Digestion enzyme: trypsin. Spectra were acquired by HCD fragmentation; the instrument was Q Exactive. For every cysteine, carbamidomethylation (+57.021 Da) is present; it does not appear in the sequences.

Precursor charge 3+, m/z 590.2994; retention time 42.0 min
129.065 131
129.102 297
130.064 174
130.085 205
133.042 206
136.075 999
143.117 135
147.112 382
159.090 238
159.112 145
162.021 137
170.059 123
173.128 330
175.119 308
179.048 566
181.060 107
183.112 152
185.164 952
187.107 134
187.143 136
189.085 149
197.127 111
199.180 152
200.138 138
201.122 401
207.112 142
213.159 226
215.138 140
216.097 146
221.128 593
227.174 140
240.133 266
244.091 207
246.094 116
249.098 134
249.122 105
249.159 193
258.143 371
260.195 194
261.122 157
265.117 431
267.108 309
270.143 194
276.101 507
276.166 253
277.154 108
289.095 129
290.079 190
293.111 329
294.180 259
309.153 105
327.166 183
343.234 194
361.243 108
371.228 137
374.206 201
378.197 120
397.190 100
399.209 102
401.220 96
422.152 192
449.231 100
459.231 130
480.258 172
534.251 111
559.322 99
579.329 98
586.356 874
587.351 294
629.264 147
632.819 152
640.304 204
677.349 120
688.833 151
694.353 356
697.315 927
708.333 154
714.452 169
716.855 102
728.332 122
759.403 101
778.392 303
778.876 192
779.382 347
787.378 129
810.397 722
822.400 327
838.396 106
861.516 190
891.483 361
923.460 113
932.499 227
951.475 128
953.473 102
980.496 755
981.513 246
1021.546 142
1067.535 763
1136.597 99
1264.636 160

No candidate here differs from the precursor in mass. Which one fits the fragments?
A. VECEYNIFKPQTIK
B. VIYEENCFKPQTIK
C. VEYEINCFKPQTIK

B, that is, VIYEENCFKPQTIK. b and y ions matched: 6 for A, 11 for B and 7 for C.

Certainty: strong
Peak labels: 129.102 y1-H2O+; 130.085 y1-NH3+; 133.042 immonium C(cam); 136.075 immonium Y; 147.112 y1+; 185.164 a2+; 213.159 b2+; 260.195 y2+; 309.153 internal PQT-H2O; 327.166 internal PQT; 343.234 y3-H2O+; 361.243 y3+; 422.152 internal YEE; 586.356 y5+; 632.819 y10++; 688.833 y11-NH3++; 714.452 y6+; 778.876 y12++; 779.382 y12++ iso1; 861.516 y7+; 1021.546 y8+; 1264.636 y10+